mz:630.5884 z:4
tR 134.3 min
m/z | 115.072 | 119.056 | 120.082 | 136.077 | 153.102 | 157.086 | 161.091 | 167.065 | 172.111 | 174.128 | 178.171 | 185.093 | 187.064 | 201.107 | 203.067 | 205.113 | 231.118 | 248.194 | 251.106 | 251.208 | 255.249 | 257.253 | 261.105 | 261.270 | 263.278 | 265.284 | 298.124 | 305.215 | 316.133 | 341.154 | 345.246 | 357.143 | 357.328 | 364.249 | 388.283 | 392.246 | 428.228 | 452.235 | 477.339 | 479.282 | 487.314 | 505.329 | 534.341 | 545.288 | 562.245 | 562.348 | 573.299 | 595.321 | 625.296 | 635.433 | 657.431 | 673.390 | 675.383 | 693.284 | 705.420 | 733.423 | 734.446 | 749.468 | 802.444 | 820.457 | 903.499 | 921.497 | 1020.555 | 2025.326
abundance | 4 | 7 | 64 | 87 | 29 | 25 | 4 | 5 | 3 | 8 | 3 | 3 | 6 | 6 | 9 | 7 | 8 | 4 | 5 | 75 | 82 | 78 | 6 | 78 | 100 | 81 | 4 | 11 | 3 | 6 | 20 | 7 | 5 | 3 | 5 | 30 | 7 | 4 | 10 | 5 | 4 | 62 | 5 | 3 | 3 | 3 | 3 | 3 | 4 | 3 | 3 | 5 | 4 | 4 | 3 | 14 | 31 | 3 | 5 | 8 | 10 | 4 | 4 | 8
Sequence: (+304.21)-SIPMSTVFYPSDGVAT(-18.01)EK(+304.21)
Estimated probability: 0.55
Alternatives: (+304.21)-SIPMSTVFYPSDGVATE(-18.01)K(+304.21), probability 0.30; something unlisted, probability 0.15
These differ only in where the modification sits.
From protein: Transketolase (Tkt, G3GUU5)
Residues: 439-456
Species: Cricetulus griseus
Measured neutral mass: 2518.324 Da
Assignments for the first candidate:
F immonium 120.08
Y immonium 136.08
internal PMS-18 298.12
tag ion 305.22
internal PMS 316.13
a1 364.25
b1 392.25
a2 477.34
b2-18 487.31
b2 505.33
y2-18 562.35
y9^2 595.32
b4 733.42
y4 734.45
b5-18 802.44
b5 820.46
b6-18 903.50
b6 921.50
b7 1020.56

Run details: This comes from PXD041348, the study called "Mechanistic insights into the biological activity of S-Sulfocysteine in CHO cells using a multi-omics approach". This one is from Cricetulus griseus. Experimental condition: run type: fraction series; strain: CHO-K1 GS; material: cells; extract: tryptic peptides, high pH reversed-phase fraction; fraction: fraction 3. Proteolysis was carried out with trypsin. Run on timsTOF Pro.